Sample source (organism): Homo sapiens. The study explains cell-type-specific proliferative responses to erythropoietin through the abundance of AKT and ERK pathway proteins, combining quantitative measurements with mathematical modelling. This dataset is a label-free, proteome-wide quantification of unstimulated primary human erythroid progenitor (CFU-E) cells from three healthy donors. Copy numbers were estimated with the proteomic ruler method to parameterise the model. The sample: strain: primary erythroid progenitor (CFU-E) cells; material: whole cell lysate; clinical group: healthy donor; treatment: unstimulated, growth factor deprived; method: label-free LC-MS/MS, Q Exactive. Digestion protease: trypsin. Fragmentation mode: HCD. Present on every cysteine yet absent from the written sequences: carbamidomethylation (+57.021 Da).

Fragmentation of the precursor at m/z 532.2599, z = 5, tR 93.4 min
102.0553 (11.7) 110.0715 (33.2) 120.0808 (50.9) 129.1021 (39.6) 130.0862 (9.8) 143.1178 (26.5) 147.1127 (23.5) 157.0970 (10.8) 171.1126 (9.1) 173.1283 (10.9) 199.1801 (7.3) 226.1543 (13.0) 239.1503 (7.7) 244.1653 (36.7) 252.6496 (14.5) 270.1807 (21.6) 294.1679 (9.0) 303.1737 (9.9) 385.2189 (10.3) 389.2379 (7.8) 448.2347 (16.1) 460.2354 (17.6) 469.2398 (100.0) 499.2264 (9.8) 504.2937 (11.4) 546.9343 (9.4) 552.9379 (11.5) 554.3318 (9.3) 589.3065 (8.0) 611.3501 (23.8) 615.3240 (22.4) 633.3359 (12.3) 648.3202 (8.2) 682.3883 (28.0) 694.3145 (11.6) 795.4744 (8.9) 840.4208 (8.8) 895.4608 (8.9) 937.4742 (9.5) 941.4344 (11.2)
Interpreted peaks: 469.2398 y8++; 120.0808 b2-NH3++; 129.1021 y1-H2O; 244.1653 y2; 110.0715 immonium H; 147.1127 y1; 615.3240 b5-H2O; 460.2354 y8-H2O++; 226.1543 y2-H2O; 633.3359 b5; 102.0553 immonium E; 694.3145 internal-PSEKDH; 385.2189 b3; 499.2264 internal-HFVD; 130.0862 y1-NH3; 937.4742 y8; 840.4208 y7; 239.1503 b2-NH3
Possible sequences:
1) VREFTM(+15.99)AEIEHFVDPSEKDHPK, 0.90
Mods: oxidation on M6
Theoretical neutral mass: 2656.2592 Da
Precursor mass error: +1.5 ppm
Share of listed intensity explained: 60%
Cleavages seen: 6 of 21
Species: Homo sapiens
Neutral mass: 2656.263 Da
Stretches of unproven order: V1-E3, F4-T5, M6-D14, S16-H20